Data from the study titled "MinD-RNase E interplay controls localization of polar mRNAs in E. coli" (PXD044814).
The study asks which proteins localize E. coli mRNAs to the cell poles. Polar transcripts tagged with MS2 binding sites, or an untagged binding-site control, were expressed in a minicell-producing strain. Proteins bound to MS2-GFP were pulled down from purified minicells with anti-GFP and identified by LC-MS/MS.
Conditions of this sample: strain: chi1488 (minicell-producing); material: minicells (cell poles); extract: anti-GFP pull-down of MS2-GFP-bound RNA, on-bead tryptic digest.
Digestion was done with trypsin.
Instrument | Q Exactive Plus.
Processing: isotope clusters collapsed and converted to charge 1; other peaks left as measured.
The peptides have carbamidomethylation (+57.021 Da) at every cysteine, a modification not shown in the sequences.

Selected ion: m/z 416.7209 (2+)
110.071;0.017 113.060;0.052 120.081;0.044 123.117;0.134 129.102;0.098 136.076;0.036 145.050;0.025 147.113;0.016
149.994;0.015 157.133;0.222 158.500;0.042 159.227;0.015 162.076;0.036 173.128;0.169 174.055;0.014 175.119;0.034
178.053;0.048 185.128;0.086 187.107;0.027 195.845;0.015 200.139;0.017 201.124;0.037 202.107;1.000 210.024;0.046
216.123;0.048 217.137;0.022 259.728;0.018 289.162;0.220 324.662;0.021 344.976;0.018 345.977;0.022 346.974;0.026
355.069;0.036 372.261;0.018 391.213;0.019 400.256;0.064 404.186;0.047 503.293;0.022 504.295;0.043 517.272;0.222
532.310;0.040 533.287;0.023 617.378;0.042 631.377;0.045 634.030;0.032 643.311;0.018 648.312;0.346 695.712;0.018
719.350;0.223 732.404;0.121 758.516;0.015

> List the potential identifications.
LAMLDNR, high

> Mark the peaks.
* 157.133 = a2
* 175.119 = y1
* 185.128 = b2
* 289.162 = y2
* 324.662 = y5^2
* 404.186 = y3
* 517.272 = y4
* 648.312 = y5
* 719.350 = y6